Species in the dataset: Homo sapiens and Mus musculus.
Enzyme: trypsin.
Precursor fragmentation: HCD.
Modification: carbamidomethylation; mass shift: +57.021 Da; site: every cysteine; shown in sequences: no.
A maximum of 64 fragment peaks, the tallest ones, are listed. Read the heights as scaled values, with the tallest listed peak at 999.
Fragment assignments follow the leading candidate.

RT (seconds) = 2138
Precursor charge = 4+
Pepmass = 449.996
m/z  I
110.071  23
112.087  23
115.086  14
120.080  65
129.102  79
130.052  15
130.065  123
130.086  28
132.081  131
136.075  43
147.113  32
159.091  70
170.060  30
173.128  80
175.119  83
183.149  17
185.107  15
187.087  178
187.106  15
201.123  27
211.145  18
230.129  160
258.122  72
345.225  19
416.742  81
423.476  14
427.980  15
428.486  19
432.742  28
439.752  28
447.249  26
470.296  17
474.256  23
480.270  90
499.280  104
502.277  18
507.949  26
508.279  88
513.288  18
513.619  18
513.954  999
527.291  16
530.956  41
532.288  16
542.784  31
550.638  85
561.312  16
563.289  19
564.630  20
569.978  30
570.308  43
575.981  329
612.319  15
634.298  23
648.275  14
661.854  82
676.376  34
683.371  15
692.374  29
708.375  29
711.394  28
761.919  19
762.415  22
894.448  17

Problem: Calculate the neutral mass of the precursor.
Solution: 1795.955 Da, i.e. (m/z − 1.00728) × 4.

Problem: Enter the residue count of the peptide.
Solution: 14 amino acid residues.

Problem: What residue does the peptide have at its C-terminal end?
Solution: R = arginine.

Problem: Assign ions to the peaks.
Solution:
175.119  y1
563.289  y4
676.376  y5
416.742  y6^2+
474.256  y7^2+
542.784  y8^2+
447.249  y10^3+
480.270  y11^3+
513.954  y12^3+
575.981  y13^3+
258.122  b2
612.319  y9-NH3^2+
661.854  y10-NH3^2+
711.394  y11-NH3^2+
761.919  y12-NH3^2+
230.129  a2
173.128  int. TV-CO
201.123  int. TV
110.071  H immonium
112.087  R-NH3 immonium
159.091  W immonium
762.415  y12-NH3^2+ iso1

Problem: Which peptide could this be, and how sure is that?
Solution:
- AWTVVRHDRLWTTR, probability 99%

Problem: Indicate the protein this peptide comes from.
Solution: Contactin-associated protein 1 (CNTNAP1, P78357, Homo sapiens), residues 622 to 635; number of other genes with the same peptide: 1.